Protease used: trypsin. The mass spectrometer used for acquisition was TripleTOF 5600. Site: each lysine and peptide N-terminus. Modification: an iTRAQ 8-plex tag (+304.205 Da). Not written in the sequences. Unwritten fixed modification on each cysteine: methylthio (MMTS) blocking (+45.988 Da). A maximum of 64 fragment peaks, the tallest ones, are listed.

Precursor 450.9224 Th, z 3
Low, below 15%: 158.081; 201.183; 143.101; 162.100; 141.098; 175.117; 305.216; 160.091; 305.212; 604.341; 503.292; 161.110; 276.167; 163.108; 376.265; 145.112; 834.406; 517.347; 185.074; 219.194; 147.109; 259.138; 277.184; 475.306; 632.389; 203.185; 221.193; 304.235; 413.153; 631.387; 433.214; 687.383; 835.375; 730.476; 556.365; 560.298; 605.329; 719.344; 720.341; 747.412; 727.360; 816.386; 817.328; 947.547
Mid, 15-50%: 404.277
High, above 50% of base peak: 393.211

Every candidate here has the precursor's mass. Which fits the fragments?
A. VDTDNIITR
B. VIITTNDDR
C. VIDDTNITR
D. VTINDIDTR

Answer: C
Matching b and y ions: 3 for A, 3 for B, 8 for C and 3 for D.

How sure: very strong
Peak annotations: y1 = 175.117, y2-NH3 = 259.138, y2 = 276.167, intact tag = 305.212, b1 = 404.277, y4 = 503.292, y5 = 604.341, b3 = 632.389, b4 = 747.412, y7-H2O = 816.386, y7 = 834.406